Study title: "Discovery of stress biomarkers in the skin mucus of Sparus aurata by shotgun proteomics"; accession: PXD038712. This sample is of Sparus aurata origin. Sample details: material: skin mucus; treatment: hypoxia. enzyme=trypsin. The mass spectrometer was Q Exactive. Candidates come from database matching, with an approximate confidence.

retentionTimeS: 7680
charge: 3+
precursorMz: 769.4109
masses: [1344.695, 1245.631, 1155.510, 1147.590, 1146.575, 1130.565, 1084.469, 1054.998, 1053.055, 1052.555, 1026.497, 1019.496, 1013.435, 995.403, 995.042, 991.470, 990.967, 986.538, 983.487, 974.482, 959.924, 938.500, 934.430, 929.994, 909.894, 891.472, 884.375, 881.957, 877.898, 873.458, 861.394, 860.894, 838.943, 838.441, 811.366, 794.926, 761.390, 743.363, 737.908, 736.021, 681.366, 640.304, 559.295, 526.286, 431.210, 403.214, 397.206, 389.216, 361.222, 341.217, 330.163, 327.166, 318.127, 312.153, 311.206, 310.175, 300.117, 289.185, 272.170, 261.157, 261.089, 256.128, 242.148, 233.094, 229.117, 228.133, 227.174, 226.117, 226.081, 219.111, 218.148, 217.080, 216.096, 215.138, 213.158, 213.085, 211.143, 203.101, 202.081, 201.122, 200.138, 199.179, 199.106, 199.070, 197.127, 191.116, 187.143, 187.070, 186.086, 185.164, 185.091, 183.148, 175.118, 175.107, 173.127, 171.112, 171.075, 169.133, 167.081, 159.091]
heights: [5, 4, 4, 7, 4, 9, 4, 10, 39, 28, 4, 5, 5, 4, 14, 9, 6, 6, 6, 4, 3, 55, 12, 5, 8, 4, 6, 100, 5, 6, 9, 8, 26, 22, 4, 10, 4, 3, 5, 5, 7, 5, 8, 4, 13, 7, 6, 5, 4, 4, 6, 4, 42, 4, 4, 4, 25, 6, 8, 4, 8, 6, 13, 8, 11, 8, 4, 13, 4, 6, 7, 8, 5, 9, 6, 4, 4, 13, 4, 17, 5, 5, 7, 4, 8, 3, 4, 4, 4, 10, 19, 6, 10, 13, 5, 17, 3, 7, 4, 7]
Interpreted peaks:
y16^2: 881.957
y17^2: 938.500
b3: 318.127
y19^2 isotope: 1053.055
y19^2: 1052.555
y15^2 isotope: 838.943
b3-H2O: 300.117
y15^2: 838.441
b2-H2O: 185.091
internal LS: 201.122
y18^2: 995.042
a2: 175.107
b4: 431.210
b2: 203.101
internal DL: 229.117
y1: 175.118
y14^2: 794.926
y10-NH3: 1130.565
internal LT: 215.138
internal NL: 228.133
y2: 272.170
internal TD: 217.080
internal LT-H2O: 197.127
y10: 1147.590
y12^2: 681.366
a4: 403.214
internal TDL: 330.163
y9-NH3: 983.487
internal LS-CO: 173.127
internal LL-CO: 199.179
y13^2: 737.908
y12-NH3: 1344.695
y17-NH3^2: 929.994
internal NL-CO: 200.138
internal TDL-H2O: 312.153
internal SN: 202.081
internal TD-H2O: 199.070
b5-H2O: 526.286
internal IF: 261.157
internal LL: 227.174
internal LT-CO: 187.143
Plausible peptides:
  TTDLLSSNLTIFSLNSGRNPR	99%
Calculated mass: 2305.2026 Da
Error: +3.6 ppm
Backbone bonds with an ion: 11 of 20